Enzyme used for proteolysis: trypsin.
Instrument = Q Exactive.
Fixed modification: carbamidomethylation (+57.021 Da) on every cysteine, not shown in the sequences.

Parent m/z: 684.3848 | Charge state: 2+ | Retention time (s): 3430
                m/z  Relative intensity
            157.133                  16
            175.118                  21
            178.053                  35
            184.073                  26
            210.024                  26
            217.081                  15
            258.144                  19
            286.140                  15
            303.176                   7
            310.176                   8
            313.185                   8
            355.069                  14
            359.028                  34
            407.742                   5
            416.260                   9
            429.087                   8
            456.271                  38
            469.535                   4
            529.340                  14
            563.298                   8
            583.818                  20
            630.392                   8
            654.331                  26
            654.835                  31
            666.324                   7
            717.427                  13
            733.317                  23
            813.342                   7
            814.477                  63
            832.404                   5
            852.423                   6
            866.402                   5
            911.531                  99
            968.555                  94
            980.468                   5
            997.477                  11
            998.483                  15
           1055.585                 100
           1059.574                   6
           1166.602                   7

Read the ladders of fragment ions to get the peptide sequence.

Charge 2+ and m/z 684.3848 put the neutral mass of the precursor at 1366.755 Da.

The y-ion series, read from the C-terminus, with a start of 19.018 (water plus a proton):
y1 175.118: +156.100 = R
y2 303.176: +128.058 = Q
y3 416.260: +113.084 = L/I
y4 529.340: +113.080 = L/I
y5 630.392: +101.052 = T
y6 717.427: +87.035 = S
y7 814.477: +97.050 = P
y8 911.531: +97.054 = P
y9 968.555: +57.024 = G
y10 1055.585: +87.030 = S
Last y -> MH+ (whole peptide): 312.18 = an unassigned stretch

That gives {312.18}SGPPSTLLQR; these steps do not settle the rest. Any L could be I.

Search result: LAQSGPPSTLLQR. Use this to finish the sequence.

LAQ accounts for the 312.18 gap (calc. 312.180).
Its calculated mass is 1366.757 Da, and the precursor gives 1366.755.

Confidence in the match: 0.99
Fragment matches: 157.133 (a2); 175.118 (y1); 286.140 (internal-PST); 303.176 (y2); 313.185 (b3); 407.742 (y7^2); 416.260 (y3); 456.271 (y8^2); 529.340 (y4); 583.818 (y11-NH3^2); 630.392 (y5); 717.427 (y6); 814.477 (y7); 911.531 (y8); 968.555 (y9); 1055.585 (y10); 1166.602 (y11-NH3)